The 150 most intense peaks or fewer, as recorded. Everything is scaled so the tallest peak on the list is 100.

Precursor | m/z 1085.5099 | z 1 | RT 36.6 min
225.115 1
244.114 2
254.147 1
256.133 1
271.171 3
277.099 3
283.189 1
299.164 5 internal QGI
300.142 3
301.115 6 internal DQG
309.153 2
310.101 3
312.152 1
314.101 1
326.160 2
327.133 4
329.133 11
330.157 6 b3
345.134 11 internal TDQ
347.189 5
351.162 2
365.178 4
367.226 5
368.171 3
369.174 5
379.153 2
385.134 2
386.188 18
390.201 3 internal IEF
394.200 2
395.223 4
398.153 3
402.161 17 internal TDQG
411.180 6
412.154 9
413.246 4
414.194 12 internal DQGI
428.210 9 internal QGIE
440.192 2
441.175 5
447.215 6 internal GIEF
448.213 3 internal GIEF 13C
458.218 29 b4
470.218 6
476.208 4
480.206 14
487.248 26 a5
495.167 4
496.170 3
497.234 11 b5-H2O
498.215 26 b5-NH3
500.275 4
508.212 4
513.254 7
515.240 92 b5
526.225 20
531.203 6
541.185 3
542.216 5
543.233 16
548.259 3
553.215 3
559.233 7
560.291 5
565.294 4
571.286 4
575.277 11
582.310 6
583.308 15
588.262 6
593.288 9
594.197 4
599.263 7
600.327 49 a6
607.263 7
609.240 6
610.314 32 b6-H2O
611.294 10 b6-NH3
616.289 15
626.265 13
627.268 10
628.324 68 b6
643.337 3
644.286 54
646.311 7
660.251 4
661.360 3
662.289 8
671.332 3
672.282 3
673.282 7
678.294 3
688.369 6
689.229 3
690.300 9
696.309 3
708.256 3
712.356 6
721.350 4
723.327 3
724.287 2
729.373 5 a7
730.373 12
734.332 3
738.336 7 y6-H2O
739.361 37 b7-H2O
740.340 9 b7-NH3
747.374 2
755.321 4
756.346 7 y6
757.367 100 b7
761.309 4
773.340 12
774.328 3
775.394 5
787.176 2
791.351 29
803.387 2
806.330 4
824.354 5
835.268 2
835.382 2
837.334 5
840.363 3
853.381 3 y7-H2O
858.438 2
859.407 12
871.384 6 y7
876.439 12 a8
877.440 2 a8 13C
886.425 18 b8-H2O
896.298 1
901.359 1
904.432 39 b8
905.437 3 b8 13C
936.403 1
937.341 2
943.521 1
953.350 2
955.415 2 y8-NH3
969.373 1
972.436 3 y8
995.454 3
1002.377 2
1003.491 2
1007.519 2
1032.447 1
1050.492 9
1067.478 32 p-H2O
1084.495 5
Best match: ITDQGIEFY (99%)
Molecular formula: C50H72N10O17 | Theoretical neutral mass: 1084.5077 Da | Precursor mass error: -4.7 ppm | Intensity explained: 53% | Protein: Regulator of MON1-CCZ1 complex (RMC1, Q96DM3) | Residues: 127-135 | Taxon: Homo sapiens

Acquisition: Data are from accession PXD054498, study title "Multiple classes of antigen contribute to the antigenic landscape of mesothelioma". The sample analysed here came from Homo sapiens. The sample: material: pleural effusion cells; clinical group: epithelioid malignant pleural mesothelioma; extract: HLA class I peptides (W6/32 immunoprecipitation). Note that the peptides were measured with no protease digestion. Spectra were acquired on Bruker Daltonics timsTOF series.